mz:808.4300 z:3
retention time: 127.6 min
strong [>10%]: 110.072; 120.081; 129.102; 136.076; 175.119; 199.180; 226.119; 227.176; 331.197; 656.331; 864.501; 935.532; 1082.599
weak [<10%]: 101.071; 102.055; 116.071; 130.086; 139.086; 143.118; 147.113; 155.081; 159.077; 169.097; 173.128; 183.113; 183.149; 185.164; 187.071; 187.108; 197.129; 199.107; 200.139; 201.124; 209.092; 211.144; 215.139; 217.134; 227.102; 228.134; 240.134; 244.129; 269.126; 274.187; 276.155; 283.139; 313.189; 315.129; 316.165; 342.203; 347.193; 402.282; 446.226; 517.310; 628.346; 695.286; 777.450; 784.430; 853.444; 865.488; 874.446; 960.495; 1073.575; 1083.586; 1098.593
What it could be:
* EREQIKSLNNQFASFIDKVR selected as M+1 - 35%
* EREQIKSLNN(+0.98)QFASFIDKVR - 25%
* EREQIKSLNNQ(+0.98)FASFIDKVR - 25%
* something unlisted - 15%
Taxon: Homo sapiens
Assigned peaks (best match): 101.071 = immonium Q, 102.055 = a(1), 120.081 = immonium F, 175.119 = y(1), 269.126 = b(2)-NH3, 274.187 = y(2), 402.282 = y(3), 517.310 = y(4), 628.346 = a(5), 656.331 = b(5), 784.430 = b(6), 853.444 = b(7)-H2O, 864.501 = y(7), 935.532 = y(8), 1082.599 = y(9), 1098.593 = b(9)

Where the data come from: The sample originates from Homo sapiens. Sample details: material: fibroblast cells; treatment: interleukin 1-beta; extract: nuclear protein fraction; method: data-dependent LC-MS/MS, Q Exactive, label-free. The sample was digested using trypsin. Frag. method: HCD.